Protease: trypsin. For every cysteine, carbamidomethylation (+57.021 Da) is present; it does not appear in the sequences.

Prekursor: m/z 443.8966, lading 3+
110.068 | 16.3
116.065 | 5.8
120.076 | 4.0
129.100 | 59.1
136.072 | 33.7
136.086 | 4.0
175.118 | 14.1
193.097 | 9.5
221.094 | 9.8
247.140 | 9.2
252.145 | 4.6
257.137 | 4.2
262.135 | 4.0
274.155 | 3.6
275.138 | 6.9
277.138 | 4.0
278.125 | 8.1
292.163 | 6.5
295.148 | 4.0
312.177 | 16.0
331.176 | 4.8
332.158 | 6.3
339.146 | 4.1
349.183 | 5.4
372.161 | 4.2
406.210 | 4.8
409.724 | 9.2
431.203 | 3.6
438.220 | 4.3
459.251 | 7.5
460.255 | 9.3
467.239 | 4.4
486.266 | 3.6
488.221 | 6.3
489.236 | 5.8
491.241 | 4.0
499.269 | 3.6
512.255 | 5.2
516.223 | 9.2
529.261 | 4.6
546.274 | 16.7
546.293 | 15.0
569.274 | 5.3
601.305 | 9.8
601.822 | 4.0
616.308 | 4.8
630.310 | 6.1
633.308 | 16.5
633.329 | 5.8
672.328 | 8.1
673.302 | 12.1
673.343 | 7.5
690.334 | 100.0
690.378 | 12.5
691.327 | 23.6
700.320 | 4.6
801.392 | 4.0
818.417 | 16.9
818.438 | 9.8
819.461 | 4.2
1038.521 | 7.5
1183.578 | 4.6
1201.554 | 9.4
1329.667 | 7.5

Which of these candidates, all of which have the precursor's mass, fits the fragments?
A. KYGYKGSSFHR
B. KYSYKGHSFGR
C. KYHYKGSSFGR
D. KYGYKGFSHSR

Choose A, KYGYKGSSFHR.

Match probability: 0.99
Fragment annotation:
immonium H	110.068
y1	175.118
b2-H2O	274.155
b2-NH3	275.138
b2	292.163
y2-NH3	295.148
y2	312.177
b3-H2O	331.176
b3-NH3	332.158
b3	349.183
internal GYKG	406.210
y7++	409.724
p-NH3+++	438.220
y3	459.251
y8++	491.241
b4	512.255
y4-NH3	529.261
y4	546.274
b10-H2O++	569.274
y5	633.308
y6-H2O	672.328
y6-NH3	673.302
y6	690.334
y7-NH3	801.392
y7	818.417
y9	1038.521
y10-H2O	1183.578
y10	1201.554
p	1329.667